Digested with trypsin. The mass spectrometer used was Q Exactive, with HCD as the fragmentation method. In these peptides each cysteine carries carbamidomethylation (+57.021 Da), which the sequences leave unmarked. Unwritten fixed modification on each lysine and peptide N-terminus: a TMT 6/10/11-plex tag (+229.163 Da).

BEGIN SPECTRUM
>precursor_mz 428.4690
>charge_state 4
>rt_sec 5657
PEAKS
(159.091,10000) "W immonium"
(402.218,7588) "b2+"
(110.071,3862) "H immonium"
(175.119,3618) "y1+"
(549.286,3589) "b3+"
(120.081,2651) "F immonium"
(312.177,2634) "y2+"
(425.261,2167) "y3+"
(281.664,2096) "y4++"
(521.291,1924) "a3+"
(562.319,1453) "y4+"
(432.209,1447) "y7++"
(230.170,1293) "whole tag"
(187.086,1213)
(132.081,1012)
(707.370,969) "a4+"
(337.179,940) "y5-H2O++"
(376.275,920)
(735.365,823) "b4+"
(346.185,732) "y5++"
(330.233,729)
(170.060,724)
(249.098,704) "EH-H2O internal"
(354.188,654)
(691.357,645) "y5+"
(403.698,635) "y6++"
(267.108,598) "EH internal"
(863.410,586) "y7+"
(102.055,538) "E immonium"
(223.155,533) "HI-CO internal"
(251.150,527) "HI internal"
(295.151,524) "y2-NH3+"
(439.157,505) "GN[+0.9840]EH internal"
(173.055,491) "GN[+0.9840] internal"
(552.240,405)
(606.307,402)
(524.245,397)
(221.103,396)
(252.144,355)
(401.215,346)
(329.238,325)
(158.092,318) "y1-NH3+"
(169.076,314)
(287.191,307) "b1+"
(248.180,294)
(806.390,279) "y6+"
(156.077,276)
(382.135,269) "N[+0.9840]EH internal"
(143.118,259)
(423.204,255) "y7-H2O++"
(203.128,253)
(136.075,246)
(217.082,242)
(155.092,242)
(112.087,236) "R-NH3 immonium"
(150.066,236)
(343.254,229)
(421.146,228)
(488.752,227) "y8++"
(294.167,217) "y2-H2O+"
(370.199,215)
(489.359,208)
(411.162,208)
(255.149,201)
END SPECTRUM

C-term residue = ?
R = arginine.

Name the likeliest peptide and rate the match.
GDFWLGN[+0.9840]EHIHR, probability 99%

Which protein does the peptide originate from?
Angiopoietin-related protein 7 (Angptl7, Q8R1Q3), residues 191 to 202.

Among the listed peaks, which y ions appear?
y1, y2, y3, y4, y5, y6, y7 and y8.